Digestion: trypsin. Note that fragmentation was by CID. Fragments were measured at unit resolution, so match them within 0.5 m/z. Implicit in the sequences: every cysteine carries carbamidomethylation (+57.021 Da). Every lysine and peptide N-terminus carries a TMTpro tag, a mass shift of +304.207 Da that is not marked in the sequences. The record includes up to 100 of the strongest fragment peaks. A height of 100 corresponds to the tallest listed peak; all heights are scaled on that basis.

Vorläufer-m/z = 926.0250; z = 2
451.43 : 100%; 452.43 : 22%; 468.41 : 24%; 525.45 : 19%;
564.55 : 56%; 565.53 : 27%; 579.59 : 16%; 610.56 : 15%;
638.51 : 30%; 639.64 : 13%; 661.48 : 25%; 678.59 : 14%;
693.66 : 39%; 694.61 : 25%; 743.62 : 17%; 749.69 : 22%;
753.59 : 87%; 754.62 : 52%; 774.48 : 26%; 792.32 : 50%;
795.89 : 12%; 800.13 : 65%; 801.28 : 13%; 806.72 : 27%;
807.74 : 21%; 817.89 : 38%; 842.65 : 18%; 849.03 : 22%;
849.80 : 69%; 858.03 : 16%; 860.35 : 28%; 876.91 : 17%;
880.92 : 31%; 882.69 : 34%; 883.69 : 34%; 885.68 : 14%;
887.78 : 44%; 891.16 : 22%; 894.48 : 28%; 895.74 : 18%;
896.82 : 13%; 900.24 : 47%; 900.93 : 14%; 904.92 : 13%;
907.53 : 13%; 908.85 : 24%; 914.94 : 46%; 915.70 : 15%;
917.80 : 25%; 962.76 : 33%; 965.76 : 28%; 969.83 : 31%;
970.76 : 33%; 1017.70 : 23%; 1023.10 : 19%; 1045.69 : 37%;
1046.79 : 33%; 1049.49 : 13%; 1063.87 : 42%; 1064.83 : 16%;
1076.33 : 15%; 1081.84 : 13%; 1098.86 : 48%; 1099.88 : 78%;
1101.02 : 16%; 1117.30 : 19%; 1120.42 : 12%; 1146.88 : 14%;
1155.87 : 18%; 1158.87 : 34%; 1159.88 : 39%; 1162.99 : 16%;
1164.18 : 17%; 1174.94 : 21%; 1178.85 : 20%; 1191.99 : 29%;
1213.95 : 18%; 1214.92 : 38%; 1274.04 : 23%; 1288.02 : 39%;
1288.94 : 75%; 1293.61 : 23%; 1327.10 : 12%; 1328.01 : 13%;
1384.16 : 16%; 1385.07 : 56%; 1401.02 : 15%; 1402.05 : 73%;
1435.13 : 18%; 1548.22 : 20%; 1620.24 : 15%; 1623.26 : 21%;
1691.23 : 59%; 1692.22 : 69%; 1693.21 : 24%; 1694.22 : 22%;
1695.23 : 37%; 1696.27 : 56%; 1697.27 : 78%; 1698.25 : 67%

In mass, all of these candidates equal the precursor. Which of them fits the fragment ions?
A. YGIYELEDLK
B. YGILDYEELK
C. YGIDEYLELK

Final answer: C, YGIDEYLELK. In terms of matched b and y ions, the counts are 11 for A, 13 for B and 18 for C.

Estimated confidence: 0.99
Fragment assignments:
mz,ion
451.43,y1 +K
564.55,y2 +L
693.66,y3 +E
806.72,y4 +L
969.83,y5 +Y
1098.86,y6 +E
1213.95,y7 +D
1327.10,y8 +I
1384.16,y9 +G
468.41,b1 +Y
525.45,b2 +G
638.51,b3 +I
753.59,b4 +D
882.69,b5 +E
1045.69,b6 +Y
1158.87,b7 +L
1401.02,b9 +EL
1081.84,y6-NH3
610.56,a3
452.43,y1 isotope
565.53,y2 isotope
639.64,b3 isotope
754.62,b4 isotope